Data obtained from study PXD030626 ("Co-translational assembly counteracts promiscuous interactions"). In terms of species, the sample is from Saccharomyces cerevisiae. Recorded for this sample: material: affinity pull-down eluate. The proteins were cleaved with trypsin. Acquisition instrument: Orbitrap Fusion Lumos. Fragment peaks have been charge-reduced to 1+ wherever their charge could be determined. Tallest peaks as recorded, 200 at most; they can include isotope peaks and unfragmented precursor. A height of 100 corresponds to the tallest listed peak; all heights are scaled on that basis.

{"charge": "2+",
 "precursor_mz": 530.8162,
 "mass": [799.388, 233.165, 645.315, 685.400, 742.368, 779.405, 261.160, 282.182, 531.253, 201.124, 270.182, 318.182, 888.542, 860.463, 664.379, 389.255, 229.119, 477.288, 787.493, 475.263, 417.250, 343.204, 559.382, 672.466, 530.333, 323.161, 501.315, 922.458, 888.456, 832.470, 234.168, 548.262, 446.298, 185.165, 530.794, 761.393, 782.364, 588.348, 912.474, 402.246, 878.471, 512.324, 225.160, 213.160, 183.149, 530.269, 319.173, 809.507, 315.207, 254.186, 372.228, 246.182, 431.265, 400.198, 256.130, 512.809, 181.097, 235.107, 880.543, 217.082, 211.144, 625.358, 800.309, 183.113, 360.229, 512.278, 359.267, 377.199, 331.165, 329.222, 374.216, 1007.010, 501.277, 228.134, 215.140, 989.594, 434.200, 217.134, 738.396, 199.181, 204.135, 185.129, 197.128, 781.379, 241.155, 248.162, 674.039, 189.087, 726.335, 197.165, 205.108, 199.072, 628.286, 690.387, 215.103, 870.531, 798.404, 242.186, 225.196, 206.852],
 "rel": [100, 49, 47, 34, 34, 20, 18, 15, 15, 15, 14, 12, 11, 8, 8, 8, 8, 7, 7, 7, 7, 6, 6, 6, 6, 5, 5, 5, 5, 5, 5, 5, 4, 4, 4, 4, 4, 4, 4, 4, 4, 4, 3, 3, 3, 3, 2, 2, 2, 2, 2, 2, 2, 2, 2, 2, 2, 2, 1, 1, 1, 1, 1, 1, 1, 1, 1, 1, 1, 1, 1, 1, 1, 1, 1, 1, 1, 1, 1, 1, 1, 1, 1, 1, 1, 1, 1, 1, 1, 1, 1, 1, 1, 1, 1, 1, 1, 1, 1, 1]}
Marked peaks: 246.182 y2+, 359.267 y3+, 446.298 y4+, 559.382 y5+, 672.466 y6+, 787.493 y7+, 888.542 y8+, 989.594 y9+, 870.531 y8-H2O+, 256.130 b3-H2O+
Candidates, best first:
1) ATTDIISLVK (prob. 90%)
Modifications: none
Formula: C47H85N11O16
Calculated monoisotopic mass: 1059.6176 Da
Intensity explained: 7%
Bond coverage: 8 of 9
Species: Saccharomyces cerevisiae
Precursor neutral mass: 1059.618 Da
Order not shown by the fragments: V9-K10